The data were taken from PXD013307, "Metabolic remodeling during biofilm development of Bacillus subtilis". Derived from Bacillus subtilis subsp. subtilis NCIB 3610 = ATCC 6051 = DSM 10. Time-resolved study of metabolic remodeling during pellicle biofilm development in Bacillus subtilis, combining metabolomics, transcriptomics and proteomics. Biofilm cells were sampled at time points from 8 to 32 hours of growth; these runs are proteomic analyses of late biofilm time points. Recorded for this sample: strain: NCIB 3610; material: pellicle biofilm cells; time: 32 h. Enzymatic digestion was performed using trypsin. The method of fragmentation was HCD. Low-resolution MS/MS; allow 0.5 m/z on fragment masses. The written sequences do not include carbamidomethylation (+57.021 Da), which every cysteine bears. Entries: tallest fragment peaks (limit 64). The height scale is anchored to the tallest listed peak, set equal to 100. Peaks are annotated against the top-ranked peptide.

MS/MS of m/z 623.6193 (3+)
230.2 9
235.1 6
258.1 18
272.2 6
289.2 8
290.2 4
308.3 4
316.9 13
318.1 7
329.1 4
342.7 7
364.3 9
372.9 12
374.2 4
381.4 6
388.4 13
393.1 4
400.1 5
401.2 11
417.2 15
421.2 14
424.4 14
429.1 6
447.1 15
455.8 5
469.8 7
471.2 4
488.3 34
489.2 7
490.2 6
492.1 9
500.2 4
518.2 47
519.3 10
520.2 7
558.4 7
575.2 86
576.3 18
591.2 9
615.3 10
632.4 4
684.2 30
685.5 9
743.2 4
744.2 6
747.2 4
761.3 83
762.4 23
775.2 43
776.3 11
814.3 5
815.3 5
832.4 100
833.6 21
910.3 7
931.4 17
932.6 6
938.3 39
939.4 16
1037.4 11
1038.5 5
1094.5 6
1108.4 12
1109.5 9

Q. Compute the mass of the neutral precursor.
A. Computed: 1867.836 Da. Method: (m/z − 1.00728) × 3.

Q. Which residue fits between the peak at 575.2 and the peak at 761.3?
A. Spacing 186.1 -> tryptophan (W), residue mass 186.1.

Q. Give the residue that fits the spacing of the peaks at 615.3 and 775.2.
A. Gap 159.9: cysteine (C) with carbamidomethylation, residue mass 160.0.

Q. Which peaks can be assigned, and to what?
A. 289.2 = y2 +NR | 417.2 = y3 +Q | 488.3 = y4 +A | 575.2 = y5 +S | 761.3 = y6 +W | 832.4 = y7 +A | 931.4 = y8 +V | 1094.5 = y9 +Y | 318.1 = b3 +PGY | 447.1 = b4 +E | 518.2 = b5 +A | 615.3 = b6 +P | 775.2 = b7 +C | 938.3 = b8 +Y | 469.8 = b8²⁺ | 1037.4 = b9 +V | 1108.4 = b10 +A | 400.1 = y3-NH3 | 471.2 = y4-NH3 | 743.2 = y6-H2O | 814.3 = y7-H2O | 815.3 = y7-NH3 | 429.1 = b4-H2O | 500.2 = b5-H2O | 747.2 = a7 | 489.2 = y4 iso1 | 576.3 = y5 iso1 | 762.4 = y6 iso1 | 833.6 = y7 iso1 | 932.6 = y8 iso1 | 939.4 = b8 iso1 | 1038.5 = b9 iso1 | 1109.5 = b10 iso1

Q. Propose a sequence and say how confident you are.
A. PGYEAPCYVAWSAQNR [99%]